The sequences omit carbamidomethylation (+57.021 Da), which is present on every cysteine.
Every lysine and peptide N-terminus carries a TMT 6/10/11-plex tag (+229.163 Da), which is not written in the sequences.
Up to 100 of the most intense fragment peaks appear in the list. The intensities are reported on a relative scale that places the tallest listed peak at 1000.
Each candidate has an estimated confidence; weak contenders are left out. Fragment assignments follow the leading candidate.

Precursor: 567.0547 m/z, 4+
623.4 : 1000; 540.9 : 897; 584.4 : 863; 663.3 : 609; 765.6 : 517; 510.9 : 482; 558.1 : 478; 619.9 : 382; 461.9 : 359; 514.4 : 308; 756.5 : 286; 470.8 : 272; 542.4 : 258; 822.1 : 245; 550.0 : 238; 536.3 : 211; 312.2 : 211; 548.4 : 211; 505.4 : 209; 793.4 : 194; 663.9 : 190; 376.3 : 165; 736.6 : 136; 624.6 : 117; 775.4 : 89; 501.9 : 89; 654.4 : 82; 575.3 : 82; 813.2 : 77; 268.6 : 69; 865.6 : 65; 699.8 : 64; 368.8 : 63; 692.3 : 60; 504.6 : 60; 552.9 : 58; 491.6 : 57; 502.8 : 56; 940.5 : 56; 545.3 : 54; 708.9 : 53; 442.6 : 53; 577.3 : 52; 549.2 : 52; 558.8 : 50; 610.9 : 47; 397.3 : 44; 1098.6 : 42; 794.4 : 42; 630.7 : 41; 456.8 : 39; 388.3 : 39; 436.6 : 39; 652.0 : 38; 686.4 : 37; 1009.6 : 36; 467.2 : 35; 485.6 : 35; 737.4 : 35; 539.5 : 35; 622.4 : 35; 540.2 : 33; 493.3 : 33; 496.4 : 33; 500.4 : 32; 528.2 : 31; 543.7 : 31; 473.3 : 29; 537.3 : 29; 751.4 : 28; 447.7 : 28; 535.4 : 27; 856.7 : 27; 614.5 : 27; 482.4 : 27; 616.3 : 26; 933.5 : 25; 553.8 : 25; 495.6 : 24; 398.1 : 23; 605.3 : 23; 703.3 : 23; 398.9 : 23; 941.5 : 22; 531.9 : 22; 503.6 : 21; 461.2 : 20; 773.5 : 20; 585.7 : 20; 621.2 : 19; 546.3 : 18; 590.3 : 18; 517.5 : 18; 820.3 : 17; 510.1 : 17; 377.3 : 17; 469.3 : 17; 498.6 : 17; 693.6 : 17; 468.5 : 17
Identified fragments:
y3^2: 312.2
y1: 376.3
y1 M+1: 377.3
b6^2: 470.8
y7^2: 510.9
b7^2: 514.4
y2: 536.3
y2 M+1: 537.3
b8-18^2: 540.9
b8^2: 550.0
b3: 577.3
y8^2: 584.4
y9^2: 619.9
y3: 623.4
y3 M+1: 624.6
y10-18^2: 654.4
y10^2: 663.3
b4: 692.3
y4 or y11^2: 736.6
b12-18^2: 756.5
b12^2: 765.6
b5-18: 775.4
b5: 793.4
b5 M+1: 794.4
b13^2: 822.1
b6: 940.5
b6 M+1: 941.5
b7-18: 1009.6
b8: 1098.6
Best match: ALYDTFSAFGNILSCK, 99%
Mass error: -0.9 ppm | Intensity explained: 65% | Bonds covered: 11 of 15 | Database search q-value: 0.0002

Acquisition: The origin of the sample is Homo sapiens. Sample conditions: fraction: 17. Proteolytic enzyme: trypsin. Instrument: Orbitrap Fusion Lumos (fragmentation by CID). Expect fragment mass errors of up to 0.5 m/z.